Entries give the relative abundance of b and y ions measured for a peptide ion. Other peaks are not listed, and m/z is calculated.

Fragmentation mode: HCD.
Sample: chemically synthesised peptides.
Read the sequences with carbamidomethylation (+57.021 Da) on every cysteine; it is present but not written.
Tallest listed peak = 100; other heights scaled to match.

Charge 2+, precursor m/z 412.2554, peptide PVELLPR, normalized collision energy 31
1. {175.119, 4} <y1>
2. {197.128, 20} <b2>
3. {272.172, 9} <y2>
4. {326.171, 8} <b3>
5. {385.256, 8} <y3>
6. {439.255, 2} <b4>
7. {498.340, 28} <y4>
8. {627.382, 100} <y5>
9. {726.451, 51} <y6>

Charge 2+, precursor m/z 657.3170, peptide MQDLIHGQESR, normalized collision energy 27
1. {260.106, 18} <b2>
2. {262.151, 19} <y2>
3. {357.170, 16} <y6^2>
4. {375.133, 30} <b3>
5. {470.254, 11} <y8^2>
6. {488.217, 32} <b4>
7. {527.767, 8} <y9^2>
8. {576.274, 43} <y5>
9. {591.797, 7} <y10^2>
10. {601.301, 6} <b5>
11. {713.333, 100} <y6>
12. {738.360, 25} <b6>
13. {826.417, 28} <y7>
14. {939.501, 7} <y8>
15. {1052.483, 13} <b9>
16. {1054.528, 36} <y9>

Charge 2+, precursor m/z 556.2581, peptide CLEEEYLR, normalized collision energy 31
1. {175.119, 11} <y1>
2. {274.122, 18} <b2>
3. {288.203, 5} <y2>
4. {403.165, 9} <b3>
5. {451.266, 13} <y3>
6. {580.309, 19} <y4>
7. {709.352, 37} <y5>
8. {838.394, 100} <y6>
9. {951.478, 15} <y7>

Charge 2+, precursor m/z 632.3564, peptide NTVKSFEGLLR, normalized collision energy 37
1. {175.119, 20} <y1>
2. {216.098, 45} <b2>
3. {288.203, 3} <y2>
4. {315.166, 7} <b3>
5. {401.287, 1} <y3>
6. {458.309, 28} <y4>
7. {475.277, 16} <y8^2>
8. {524.811, 3} <y9^2>
9. {530.293, 2} <b5>
10. {575.335, 2} <y10^2>
11. {587.351, 12} <y5>
12. {734.420, 26} <y6>
13. {821.452, 100} <y7>
14. {949.547, 64} <y8>
15. {1048.615, 18} <y9>

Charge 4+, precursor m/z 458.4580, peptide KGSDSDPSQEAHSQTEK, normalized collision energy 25
1. {147.113, 5} <y1>
2. {273.156, 2} <b3>
3. {295.624, 2} <b6^2>
4. {344.151, 3} <b7^2>
5. {365.180, 2} <y6^2>
6. {377.203, 2} <y3>
7. {387.667, 1} <b8^2>
8. {388.183, 14} <b4>
9. {400.698, 7} <y7^2>
10. {414.530, 100} <y11^3>
11. {452.872, 2} <y12^3>
12. {465.220, 7} <y8^2>
13. {475.215, 23} <b5>
14. {505.262, 1} <y4>
15. {529.249, 16} <y9^2>
16. {562.240, 2} <b16^3>
17. {572.765, 42} <y10^2>
18. {590.242, 70} <b6>
19. {592.294, 8} <y5>
20. {621.291, 100} <y11^2>
21. {678.805, 2} <y12^2>
22. {687.294, 2} <b7>
23. {729.353, 5} <y6>
24. {774.326, 2} <b8>
25. {800.390, 4} <y7>
26. {929.432, 4} <y8>
27. {1144.523, 1} <y10>

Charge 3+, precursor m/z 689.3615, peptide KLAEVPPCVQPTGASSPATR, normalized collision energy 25
1. {175.119, 1} <y1>
2. {442.266, 2} <b4>
3. {444.257, 3} <y4>
4. {448.239, 5} <b8^2>
5. {472.743, 38} <y10^2>
6. {497.773, 5} <b9^2>
7. {531.289, 3} <y5>
8. {536.773, 2} <y11^2>
9. {541.334, 32} <b5>
10. {561.802, 9} <b10^2>
11. {618.321, 8} <y6>
12. {638.387, 3} <b6>
13. {660.853, 1} <b12^2>
14. {689.358, 100} <y7>
15. {724.882, 1} <b14^2>
16. {746.379, 10} <y8>
17. {763.375, 7} <y15^2>
18. {847.427, 4} <y9>
19. {895.471, 12} <b8>
20. {944.480, 50} <y10>
21. {946.483, 6} <b19^2>
22. {994.539, 9} <b9>
23. {1072.538, 3} <y11>
24. {1122.598, 15} <b10>

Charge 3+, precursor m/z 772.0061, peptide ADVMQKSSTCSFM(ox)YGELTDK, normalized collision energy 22
1. {187.071, 18} <b2>
2. {262.140, 18} <y2>
3. {286.140, 53} <b3>
4. {363.187, 29} <y3>
5. {417.180, 18} <b4>
6. {476.271, 24} <y4>
7. {486.721, 29} <y8^2>
8. {545.239, 29} <b5>
9. {554.742, 12} <b10^2>
10. {560.255, 41} <y9^2>
11. {598.258, 12} <b11^2>
12. {603.771, 24} <y10^2>
13. {605.314, 12} <y5>
14. {662.336, 71} <y6>
15. {671.792, 12} <b12^2>
16. {683.786, 29} <y11^2>
17. {734.310, 18} <y12^2>
18. {745.310, 59} <b13^2>
19. {777.826, 6} <y13^2>
20. {821.342, 6} <y14^2>
21. {825.399, 100} <y7>
22. {826.841, 24} <b14^2>
23. {847.398, 12} <b8>
24. {885.390, 29} <y15^2>
25. {919.873, 18} <b16^2>
26. {948.445, 18} <b9>
27. {949.419, 53} <y16^2>
28. {972.434, 82} <y8>
29. {976.415, 6} <b17^2>
30. {1014.939, 88} <y17^2>
31. {1064.473, 24} <y18^2>
32. {1108.476, 18} <b10>
33. {1119.503, 18} <y9>
34. {1121.987, 6} <y19^2>
35. {1195.508, 12} <b11>
36. {1206.535, 29} <y10>
37. {1342.577, 12} <b12>
38. {1366.565, 6} <y11>